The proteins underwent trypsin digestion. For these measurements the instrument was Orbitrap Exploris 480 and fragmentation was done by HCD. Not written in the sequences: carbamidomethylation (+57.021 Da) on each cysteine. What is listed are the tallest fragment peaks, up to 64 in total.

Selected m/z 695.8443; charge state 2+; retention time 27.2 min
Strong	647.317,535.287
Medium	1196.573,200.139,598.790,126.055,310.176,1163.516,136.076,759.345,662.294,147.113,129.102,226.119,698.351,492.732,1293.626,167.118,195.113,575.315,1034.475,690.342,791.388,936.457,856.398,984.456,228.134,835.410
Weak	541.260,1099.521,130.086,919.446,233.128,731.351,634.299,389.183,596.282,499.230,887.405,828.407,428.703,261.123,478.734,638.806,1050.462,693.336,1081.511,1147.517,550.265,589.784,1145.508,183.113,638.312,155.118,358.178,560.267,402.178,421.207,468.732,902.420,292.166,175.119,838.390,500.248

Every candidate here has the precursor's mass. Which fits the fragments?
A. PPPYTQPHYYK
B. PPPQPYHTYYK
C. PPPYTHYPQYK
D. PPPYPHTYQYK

PPPYTHYPQYK, listed as C. Matched fragment ions of the b and y series: 15 for A, 12 for B, 20 for C and 14 for D.

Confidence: 99%
Peak identities: y_10++ = 647.317 | y_4+ = 535.287 | y_9+ = 1196.573 | y_9++ = 598.790 | y_2+ = 310.176 | imm Y = 136.076 | internal PPYTHY = 759.345 | internal PYTHY = 662.294 | y_1+ = 147.113 | y_1-H2O+ = 129.102 | internal PQ = 226.119 | y_5+ = 698.351 | y_10+ = 1293.626 | a_2+ = 167.118 | b_2+ = 195.113 | y_7+ = 936.457 | b_7+ = 856.398 | y_6+ = 835.410 | b_9++ = 541.260 | y_8+ = 1099.521 | y_1-NH3+ = 130.086 | internal PY-CO = 233.128 | internal YPQ = 389.183 | internal PPYTH = 596.282 | internal PYTH = 499.230 | a_7+ = 828.407 | b_7++ = 428.703 | internal PY = 261.123 | y_10-NH3++ = 638.806 | b_6+ = 693.336 | b_9+ = 1081.511 | y_8++ = 550.265 | y_9-H2O++ = 589.784 | y_10-H2O++ = 638.312 | internal PPY = 358.178 | internal YTH = 402.178 | y_3-NH3+ = 421.207 | y_7++ = 468.732 | b_3+ = 292.166 | b_7-H2O+ = 838.390